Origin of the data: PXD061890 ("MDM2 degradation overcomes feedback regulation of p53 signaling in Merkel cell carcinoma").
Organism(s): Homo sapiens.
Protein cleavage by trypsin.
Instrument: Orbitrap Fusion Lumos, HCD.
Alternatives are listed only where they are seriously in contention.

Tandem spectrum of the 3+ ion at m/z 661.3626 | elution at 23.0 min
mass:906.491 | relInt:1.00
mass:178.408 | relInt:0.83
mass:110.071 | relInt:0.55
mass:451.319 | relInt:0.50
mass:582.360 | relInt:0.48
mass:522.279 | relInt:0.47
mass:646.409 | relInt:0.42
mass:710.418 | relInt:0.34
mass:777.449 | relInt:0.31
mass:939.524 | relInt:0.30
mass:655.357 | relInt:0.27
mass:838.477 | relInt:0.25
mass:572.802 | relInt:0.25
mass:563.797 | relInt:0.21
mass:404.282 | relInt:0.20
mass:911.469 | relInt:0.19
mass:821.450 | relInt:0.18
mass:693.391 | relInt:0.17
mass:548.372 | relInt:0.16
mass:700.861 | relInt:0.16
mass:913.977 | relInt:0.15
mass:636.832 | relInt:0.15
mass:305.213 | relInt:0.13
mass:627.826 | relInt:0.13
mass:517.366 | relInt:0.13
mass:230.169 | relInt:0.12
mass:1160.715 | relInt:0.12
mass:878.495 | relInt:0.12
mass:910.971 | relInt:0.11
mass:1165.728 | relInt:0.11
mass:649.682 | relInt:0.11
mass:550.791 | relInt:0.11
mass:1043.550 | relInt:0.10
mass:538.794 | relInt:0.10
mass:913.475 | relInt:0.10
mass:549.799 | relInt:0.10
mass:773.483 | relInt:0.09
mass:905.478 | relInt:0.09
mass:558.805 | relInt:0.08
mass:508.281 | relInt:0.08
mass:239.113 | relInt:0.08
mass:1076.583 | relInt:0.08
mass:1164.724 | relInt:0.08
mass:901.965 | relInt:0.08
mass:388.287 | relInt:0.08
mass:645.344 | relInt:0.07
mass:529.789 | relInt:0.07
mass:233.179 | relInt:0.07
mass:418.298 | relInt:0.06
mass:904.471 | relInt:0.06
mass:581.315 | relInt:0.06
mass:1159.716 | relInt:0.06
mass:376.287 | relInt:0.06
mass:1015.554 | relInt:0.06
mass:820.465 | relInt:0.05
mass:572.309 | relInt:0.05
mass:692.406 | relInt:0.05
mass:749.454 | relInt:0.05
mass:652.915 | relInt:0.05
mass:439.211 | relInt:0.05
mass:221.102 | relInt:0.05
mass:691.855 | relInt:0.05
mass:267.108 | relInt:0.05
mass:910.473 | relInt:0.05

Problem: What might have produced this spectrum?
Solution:
- (tmtpro)-VLEMEHTQQMK(tmtpro) | 99%

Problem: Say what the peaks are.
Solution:
mz,ion
110.071,imm. H
221.102,int(HT-18)
239.113,int(HT)
267.108,int(EH)
305.213,tag ion
376.287,a1
404.282,b1
451.319,y1
517.366,b2
522.279,b6^2
529.789,y6-18^2
538.794,y6^2
563.797,b7-18^2
572.802,b7^2
582.360,y2
627.826,b8-18^2
636.832,b8^2
646.409,b3
655.357,p-18^3
691.855,b9-18^2
692.406,y3-18
693.391,y3-17
700.861,b9^2
710.418,y3
749.454,a4
777.449,b4
820.465,y4-18
821.450,y4-17
838.477,y4
878.495,a5
906.491,b5
939.524,y5
1015.554,a6
1043.550,b6
1076.583,y6

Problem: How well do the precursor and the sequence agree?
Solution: The calculated m/z comes out at 661.3613, for an error of +1.9 ppm.

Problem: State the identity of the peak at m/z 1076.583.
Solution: The peak at m/z 1076.583 comes from y6, that is, the last 6 residues (HTQQMK), charge 1+.

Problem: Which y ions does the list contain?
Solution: y1, y2, y3, y4, y5 and y6.